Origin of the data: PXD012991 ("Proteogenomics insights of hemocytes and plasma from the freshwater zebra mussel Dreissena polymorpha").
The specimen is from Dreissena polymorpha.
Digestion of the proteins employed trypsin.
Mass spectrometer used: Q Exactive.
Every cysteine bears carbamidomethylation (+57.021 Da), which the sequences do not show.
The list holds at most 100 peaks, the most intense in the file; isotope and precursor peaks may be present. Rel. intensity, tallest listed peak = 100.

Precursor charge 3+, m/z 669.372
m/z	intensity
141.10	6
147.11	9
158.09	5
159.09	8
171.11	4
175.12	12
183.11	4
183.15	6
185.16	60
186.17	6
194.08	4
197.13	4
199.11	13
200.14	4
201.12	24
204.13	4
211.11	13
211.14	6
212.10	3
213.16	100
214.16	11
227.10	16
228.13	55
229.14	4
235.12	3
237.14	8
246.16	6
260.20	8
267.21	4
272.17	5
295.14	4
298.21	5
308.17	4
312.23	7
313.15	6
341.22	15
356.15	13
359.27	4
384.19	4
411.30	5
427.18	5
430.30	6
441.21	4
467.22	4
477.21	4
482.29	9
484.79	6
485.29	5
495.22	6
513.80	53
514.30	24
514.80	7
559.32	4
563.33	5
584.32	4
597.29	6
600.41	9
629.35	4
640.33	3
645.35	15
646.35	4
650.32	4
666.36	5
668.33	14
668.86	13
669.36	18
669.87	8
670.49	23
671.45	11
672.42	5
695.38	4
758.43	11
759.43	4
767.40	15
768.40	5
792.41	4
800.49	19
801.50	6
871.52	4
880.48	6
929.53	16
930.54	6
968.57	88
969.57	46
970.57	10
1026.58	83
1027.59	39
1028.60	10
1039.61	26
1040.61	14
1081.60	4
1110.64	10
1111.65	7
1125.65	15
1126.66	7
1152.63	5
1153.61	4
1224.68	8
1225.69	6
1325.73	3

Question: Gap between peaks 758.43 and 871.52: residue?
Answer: It works out to 113.09, which fits leucine or isoleucine (L/I) (residue mass 113.08).

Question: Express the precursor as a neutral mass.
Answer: 2005.094 Da, found by subtracting 1.00728 from the m/z and multiplying the difference by 3.

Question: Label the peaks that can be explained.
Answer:
158.09,y1-NH3
159.09,imm W
175.12,y1
200.14,a2
211.11,b2-NH3
228.13,b2
229.14,b2 isotope
246.16,y2
295.14,int(PTN-H2O)
308.17,int(HVA)
313.15,int(PTN)
341.22,b3
384.19,int(PTNA)
482.29,y4
484.79,y8++
485.29,y8++ isotope
584.32,b5
645.35,y5
646.35,y5 isotope
758.43,y6
759.43,y6 isotope
871.52,y7
968.57,y8
969.57,y8 isotope
970.57,y8 2nd isotope
1039.61,y9
1040.61,y9 isotope
1110.64,y10
1111.65,y10 isotope
1224.68,y11
1225.69,y11 isotope
1325.73,y12

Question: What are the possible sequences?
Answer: VQLWGPTNAAPIIYHVAR
Probability: 99%

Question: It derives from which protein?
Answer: Copine-3 (DPMN_171158, A0A9D4E171), residues 387 to 404; the same sequence is also encoded elsewhere (other genes: 1).

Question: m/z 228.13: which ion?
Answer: The signal at m/z 228.13 corresponds to b2, namely the first 2 residues (VQ), charge 1+.